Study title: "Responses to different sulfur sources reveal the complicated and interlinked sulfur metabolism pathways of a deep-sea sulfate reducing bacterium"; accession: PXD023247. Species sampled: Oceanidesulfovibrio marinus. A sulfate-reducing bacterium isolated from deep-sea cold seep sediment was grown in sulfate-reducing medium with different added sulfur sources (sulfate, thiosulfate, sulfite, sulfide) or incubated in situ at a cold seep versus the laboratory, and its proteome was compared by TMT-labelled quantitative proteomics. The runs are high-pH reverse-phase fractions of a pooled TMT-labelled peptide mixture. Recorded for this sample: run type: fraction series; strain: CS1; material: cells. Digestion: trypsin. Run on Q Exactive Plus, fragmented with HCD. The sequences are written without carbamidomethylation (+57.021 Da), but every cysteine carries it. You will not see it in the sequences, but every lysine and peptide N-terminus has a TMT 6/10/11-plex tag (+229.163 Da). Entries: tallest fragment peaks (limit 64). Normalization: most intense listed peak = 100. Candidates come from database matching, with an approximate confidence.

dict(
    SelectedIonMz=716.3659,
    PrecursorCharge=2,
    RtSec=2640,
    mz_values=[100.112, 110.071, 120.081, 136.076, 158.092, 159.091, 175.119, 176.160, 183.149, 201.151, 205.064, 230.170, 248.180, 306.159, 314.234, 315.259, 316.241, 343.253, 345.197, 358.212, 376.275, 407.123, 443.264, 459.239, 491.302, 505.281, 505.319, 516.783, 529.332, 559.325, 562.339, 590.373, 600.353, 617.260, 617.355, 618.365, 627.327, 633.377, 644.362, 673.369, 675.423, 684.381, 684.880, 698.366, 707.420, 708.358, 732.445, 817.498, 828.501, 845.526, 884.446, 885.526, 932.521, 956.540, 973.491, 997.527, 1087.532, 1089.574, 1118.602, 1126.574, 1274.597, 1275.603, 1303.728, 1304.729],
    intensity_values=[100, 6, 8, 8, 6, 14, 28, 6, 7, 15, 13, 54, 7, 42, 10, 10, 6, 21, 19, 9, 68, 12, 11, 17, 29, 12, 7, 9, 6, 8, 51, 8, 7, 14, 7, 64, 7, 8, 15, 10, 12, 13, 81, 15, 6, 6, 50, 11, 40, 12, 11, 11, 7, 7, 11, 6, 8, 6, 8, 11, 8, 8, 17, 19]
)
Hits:
* DNPAAWLEMR	very high
PTMs: only the fixed ones
Formula: C60[13C]4H99N16[15N]O18S
Mass error: -0.5 ppm
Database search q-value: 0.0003
Neutral mass: 1430.717 Da
Order taken from the database: P3-A4
Assignments: 230.170 (intact tag) | 306.159 (y2) | 175.119 (y1) | 345.197 (b1) | 459.239 (b2) | 698.366 (b5) | 159.091 (Imm-W) | 1126.574 (b8) | 973.491 (y8) | 884.446 (b6) | 1087.532 (y9) | 627.327 (b4) | 997.527 (b7) | 158.092 (y1-NH3)